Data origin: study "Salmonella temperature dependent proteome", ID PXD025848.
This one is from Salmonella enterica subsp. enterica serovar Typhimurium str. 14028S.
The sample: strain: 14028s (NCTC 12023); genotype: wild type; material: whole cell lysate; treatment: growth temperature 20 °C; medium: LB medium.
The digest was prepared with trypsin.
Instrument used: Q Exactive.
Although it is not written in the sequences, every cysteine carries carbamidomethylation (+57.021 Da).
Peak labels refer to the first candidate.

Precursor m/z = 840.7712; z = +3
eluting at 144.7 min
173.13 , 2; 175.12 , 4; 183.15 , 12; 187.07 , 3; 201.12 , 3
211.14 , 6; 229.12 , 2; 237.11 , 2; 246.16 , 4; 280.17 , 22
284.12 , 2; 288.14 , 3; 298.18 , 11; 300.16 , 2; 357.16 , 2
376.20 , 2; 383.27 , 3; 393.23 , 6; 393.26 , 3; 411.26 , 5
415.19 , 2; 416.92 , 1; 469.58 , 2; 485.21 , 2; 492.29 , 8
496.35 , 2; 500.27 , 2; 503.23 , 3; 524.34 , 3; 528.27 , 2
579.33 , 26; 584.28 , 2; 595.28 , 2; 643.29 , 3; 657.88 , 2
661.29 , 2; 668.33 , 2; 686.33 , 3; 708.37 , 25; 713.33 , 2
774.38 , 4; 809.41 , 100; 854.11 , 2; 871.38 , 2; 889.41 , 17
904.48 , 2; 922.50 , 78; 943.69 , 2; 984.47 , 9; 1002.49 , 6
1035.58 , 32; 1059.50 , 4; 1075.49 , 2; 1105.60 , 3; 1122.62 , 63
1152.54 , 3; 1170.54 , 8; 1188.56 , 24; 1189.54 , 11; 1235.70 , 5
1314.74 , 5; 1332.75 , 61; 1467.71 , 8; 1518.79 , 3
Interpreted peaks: 175.12 y1 +R; 246.16 y2 +A; 393.23 y3 +F; 492.29 y4 +V; 579.33 y5 +S; 708.37 y6 +E; 809.41 y7 +T; 922.50 y8 +I; 1035.58 y9 +L; 1122.62 y10 +S; 1235.70 y11 +L; 1332.75 y12 +P; 288.14 b2 +WT; 503.23 b4 +SQ; 661.29 b6 +SA; 774.38 b7 +L; 889.41 b8 +D; 1002.49 b9 +L; 1059.50 b10 +G; 1188.56 b11 +E; 376.20 y3-NH3; 904.48 y8-H2O; 1105.60 y10-NH3; 1314.74 y12-H2O; 357.16 b3-H2O; 485.21 b4-H2O; 984.47 b9-H2O; 1170.54 b11-H2O; 1467.71 b14-H2O; 173.13 internal LS-CO; 183.15 internal PL-CO; 187.07 internal GE; 201.12 internal LS; 211.14 internal PL; 229.12 internal LD; 280.17 internal PLS-H2O; 284.12 internal GEP; 298.18 internal PLS; 300.16 internal ALD; 411.26 internal PLSL; 524.34 internal PLSLI
Proposed sequence: WTSQSALDLGEPLSLITESVFAR
How sure: confident
Cleavages seen: 19 of 22; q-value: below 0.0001